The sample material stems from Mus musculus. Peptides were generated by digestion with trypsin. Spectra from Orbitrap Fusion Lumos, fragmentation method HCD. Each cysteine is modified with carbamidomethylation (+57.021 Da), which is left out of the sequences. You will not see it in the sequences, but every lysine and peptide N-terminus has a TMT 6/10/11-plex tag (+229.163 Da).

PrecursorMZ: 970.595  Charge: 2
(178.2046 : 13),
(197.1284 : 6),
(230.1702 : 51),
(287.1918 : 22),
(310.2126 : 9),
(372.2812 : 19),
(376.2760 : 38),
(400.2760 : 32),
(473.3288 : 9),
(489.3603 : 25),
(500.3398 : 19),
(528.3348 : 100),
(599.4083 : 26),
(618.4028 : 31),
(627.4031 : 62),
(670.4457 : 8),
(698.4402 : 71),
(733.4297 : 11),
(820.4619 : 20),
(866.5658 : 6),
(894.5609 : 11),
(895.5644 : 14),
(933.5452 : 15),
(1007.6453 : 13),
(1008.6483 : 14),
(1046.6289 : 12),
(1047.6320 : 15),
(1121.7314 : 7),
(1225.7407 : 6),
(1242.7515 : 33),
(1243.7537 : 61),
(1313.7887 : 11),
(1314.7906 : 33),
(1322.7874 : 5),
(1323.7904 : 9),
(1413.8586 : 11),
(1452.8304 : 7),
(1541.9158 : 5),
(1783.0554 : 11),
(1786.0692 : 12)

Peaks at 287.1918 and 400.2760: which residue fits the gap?
The gap is 113.0842, which matches leucine or isoleucine (L/I), residue mass 113.0841.

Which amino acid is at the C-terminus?
Lysine, K.

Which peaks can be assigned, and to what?
376.2760	y1 +K
489.3603	y2 +L
618.4028	y3 +E
733.4297	y4 +D
820.4619	y5 +S
933.5452	y6 +L
1046.6289	y7 +L
1242.7515	y9 +PV
1313.7887	y10 +A
287.1918	b1 +G
400.2760	b2 +L
528.3348	b3 +Q
627.4031	b4 +V
698.4402	b5 +A
894.5609	b7 +PV
1007.6453	b8 +L
1322.7874	b11 +LSD
372.2812	a2
500.3398	a3
599.4083	a4
670.4457	a5
866.5658	a7
197.1284	internal PV
310.2126	internal PVL
230.1702	tag ion
1008.6483	b8 M+1
1047.6320	y7 M+1

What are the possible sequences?
* GLQVAPVLLSDELK, 99%

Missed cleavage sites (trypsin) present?
No.